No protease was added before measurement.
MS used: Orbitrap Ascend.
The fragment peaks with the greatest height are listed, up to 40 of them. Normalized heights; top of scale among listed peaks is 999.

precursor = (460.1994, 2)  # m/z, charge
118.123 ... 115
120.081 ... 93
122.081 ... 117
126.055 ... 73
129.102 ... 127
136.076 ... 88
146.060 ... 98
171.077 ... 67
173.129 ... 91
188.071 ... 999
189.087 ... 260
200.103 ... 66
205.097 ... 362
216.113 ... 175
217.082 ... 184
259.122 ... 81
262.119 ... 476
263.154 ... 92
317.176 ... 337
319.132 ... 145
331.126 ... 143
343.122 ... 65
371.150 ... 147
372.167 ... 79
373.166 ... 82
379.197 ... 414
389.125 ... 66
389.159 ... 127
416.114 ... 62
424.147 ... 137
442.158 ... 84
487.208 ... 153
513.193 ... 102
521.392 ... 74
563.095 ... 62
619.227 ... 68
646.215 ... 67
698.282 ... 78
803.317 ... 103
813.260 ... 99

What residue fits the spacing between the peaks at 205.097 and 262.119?
Delta = 57.022; match: glycine (G) (residue mass 57.021).

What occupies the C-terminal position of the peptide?
Tryptophan, W.

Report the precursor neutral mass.
The m/z less the proton mass (1.00728), all multiplied by 2, is 918.384 Da.

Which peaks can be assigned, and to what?
y(1) +W at 205.097; y(2) +G at 262.119; b(2) +SE at 217.082; b(3) +N at 331.126; y(3)-H2O at 372.167; b(5)-NH3 at 442.158; b(6)-NH3 at 513.193; b(8)-NH3 at 698.282; a(2) at 189.087; AGA internal at 200.103

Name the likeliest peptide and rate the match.
SENAGAQGW, 99%

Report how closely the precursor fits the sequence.
Calculation gives m/z 460.1989, hence an error of +1.2 ppm.

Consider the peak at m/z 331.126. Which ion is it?
The ion b(3) accounts for m/z 331.126: the first 3 residues (SEN), charge 1+.